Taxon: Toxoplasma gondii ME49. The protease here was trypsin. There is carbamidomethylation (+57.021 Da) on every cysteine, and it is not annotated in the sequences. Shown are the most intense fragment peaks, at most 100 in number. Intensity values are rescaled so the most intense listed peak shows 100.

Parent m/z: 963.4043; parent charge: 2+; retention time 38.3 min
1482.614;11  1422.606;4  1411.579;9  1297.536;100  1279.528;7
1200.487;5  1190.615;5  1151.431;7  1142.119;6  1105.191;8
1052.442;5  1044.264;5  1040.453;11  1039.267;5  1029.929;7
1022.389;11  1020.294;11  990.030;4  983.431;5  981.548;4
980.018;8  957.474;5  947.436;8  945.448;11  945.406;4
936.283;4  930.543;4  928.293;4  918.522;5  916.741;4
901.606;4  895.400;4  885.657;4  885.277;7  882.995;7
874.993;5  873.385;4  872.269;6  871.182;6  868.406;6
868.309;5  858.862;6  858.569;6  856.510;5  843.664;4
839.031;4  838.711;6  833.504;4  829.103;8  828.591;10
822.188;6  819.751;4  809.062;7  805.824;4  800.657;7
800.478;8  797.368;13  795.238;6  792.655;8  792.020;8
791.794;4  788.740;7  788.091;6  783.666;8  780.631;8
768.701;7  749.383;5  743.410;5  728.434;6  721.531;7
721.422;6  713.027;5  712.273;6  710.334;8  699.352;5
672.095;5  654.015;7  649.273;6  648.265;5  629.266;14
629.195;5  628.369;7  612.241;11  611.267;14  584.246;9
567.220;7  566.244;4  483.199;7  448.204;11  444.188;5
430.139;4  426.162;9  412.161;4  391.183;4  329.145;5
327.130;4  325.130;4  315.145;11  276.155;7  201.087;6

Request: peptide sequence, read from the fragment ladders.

Neutral precursor mass: 1924.794 Da, from m/z 963.4043 at charge 2+.

Stepping through the y ions from the C-terminus, beginning from water plus a proton (19.018):
y2 276.155: +257.137 = a gap (could be E + K, or R + T, in either order)
y3 391.183: +115.028 = D
y4 448.204: +57.021 = G
y5 611.267: +163.063 = Y
y6 710.334: +99.067 = V
y7 797.368: +87.034 = S
y8 868.406: +71.038 = A
y9 983.431: +115.025 = D
y10 1040.453: +57.022 = G
y11 1200.487: +160.034 = C(+57.02)
y12 1297.536: +97.049 = P
y13 1411.579: +114.043 = N
y14 1482.614: +71.035 = A
From the final y ion to the whole peptide (MH+): 443.19 = a stretch that the mass alone does not identify

Series: b; read from: N-terminus; start: a proton (1.007):
b? 315.145: +314.138 = a gap (could be Q + W, in either order)
b? 444.188: +129.043 = E
b? 629.266: +185.078 = a gap (could be A + N, or G + Q, in either order)

The steps fix [gap 314.138]EANPCGDASVYGD[gap 257.137], where a mass stands for residues that they leave open.

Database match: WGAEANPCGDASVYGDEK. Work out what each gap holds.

314.138 = WGA (calculated 314.138)
257.137 = EK (calculated 257.138)
The whole peptide comes to 1924.790 Da, against 1924.794 measured.

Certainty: secure, 99%
Peak labels:
276.155 → y_2+
391.183 → y_3+
448.204 → y_4+
611.267 → y_5+
710.334 → y_6+
797.368 → y_7+
868.406 → y_8+
983.431 → y_9+
1040.453 → y_10+
1200.487 → y_11+
1297.536 → y_12+
649.273 → y_12++
1411.579 → y_13+
1482.614 → y_14+
315.145 → b_3+
444.188 → b_4+
629.266 → b_6+
1279.528 → y_12-H2O+
612.241 → b_6-NH3+
329.145 → internal GAEA
430.139 → internal PCGD